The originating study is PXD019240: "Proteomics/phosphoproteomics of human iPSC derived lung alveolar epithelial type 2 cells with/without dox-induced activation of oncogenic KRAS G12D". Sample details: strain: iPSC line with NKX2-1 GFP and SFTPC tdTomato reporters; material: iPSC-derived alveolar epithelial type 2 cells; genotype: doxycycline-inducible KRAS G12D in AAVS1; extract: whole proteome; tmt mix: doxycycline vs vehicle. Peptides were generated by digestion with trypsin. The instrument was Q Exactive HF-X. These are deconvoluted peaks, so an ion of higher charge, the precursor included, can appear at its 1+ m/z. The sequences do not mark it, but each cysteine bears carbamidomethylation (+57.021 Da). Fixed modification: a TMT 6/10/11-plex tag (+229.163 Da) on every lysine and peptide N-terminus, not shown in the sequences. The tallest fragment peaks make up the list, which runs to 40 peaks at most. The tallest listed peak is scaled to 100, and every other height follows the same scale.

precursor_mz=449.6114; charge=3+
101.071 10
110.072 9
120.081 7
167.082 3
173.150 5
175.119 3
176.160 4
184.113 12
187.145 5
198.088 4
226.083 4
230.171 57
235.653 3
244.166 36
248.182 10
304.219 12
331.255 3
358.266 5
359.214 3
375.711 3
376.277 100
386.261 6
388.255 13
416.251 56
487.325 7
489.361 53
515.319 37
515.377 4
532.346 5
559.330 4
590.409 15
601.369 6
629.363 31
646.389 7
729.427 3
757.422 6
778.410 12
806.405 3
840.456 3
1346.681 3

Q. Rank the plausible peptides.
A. WVNQTLK
Match probability: 0.99

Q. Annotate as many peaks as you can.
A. 376.277 = y1; 489.361 = y2; 590.409 = y3; 416.251 = b1; 515.319 = b2; 629.363 = b3; 757.422 = b4; 358.266 = y1-H2O; 840.456 = b5-H2O; 388.255 = a1; 487.325 = a2; 601.369 = a3; 729.427 = a4; 101.071 = Imm-Q; 230.171 = tag ion

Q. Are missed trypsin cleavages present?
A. The peptide contains none.